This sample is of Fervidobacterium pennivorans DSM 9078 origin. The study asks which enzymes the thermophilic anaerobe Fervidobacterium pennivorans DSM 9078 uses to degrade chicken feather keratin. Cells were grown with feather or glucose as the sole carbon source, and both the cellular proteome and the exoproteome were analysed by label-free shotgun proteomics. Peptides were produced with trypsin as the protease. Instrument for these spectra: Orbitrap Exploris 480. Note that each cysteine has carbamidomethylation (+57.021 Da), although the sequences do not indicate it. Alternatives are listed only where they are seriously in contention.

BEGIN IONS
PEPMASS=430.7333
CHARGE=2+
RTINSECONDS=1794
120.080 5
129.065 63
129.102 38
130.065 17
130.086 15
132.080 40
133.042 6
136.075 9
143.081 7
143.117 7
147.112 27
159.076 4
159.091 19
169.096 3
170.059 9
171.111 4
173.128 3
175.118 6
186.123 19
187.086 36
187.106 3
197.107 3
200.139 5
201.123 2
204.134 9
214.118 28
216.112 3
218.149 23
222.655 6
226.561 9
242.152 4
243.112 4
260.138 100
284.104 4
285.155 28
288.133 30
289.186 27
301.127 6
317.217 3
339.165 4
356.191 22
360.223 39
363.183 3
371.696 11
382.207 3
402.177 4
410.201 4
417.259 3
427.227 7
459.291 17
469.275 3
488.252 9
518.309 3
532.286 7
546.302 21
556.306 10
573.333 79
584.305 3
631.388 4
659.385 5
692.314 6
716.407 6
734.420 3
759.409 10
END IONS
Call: TWNVAAAK
Reliability: high, 99%
Formula: C39H61N11O11
Monoisotopic mass: 859.4552 Da
Bond coverage: 7 of 7
Taxon: Fervidobacterium pennivorans
Explained peaks: 129.102: y1-H2O; 130.086: y1-NH3; 143.081: AA internal; 143.117: VA-CO internal; 147.112: y1; 159.091: imm W; 171.111: VA internal; 186.123: NV-CO internal; 200.139: y2-H2O; 201.123: y2-NH3; 214.118: NV internal; 218.149: y2; 260.138: a2; 285.155: NVA internal; 288.133: b2; 289.186: y3; 301.127: WN internal; 356.191: NVAA internal; 360.223: y4; 371.696: y7-NH3++; 402.177: b3; 459.291: y5; 556.306: y6-NH3; 573.333: y6; 759.409: y7